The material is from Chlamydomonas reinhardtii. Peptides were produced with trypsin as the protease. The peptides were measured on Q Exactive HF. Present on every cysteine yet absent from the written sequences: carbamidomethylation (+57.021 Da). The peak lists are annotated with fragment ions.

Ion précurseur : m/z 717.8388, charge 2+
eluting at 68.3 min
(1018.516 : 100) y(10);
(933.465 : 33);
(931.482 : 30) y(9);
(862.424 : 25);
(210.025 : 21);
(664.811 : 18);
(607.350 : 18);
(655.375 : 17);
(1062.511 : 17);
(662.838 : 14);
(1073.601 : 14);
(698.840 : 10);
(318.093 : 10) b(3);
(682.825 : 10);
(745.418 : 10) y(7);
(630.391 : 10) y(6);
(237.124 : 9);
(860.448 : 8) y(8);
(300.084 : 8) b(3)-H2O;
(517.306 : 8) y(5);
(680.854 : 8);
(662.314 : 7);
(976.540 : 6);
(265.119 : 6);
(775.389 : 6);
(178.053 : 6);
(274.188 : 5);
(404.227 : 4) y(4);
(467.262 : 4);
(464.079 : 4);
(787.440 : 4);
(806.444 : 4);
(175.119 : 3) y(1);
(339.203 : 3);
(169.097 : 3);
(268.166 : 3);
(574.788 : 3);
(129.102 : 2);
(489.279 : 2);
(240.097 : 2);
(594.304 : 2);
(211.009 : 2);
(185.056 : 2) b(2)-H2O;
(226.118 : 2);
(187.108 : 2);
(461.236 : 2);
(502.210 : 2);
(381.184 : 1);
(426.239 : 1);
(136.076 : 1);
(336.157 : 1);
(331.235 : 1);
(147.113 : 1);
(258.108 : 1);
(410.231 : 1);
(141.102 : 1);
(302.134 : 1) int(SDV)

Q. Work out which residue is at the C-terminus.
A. The residue is arginine (R).

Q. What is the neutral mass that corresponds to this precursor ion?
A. M = (m/z − 1.00728) × 2 = 1433.663 Da.

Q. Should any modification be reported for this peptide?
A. None.

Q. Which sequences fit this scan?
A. DSDVSADDIIGTAR - 0.99